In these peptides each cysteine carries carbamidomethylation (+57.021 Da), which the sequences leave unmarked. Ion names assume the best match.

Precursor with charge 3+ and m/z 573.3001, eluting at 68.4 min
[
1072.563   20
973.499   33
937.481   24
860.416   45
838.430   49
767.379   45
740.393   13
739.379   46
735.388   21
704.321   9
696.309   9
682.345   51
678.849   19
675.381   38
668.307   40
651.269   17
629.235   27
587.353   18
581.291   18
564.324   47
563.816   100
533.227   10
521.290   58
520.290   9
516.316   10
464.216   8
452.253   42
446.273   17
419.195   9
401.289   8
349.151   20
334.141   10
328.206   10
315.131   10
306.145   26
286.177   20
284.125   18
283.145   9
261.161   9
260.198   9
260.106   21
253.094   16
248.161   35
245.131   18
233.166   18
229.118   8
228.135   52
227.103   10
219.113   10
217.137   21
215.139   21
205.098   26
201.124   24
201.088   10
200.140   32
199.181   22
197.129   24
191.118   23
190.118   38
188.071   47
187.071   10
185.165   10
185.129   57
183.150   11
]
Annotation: -
Peptide call: unassigned
Measured neutral mass: 1716.878 Da

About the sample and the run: For digestion, trypsin was used. MS2 spectra: HCD, acquired on Q Exactive.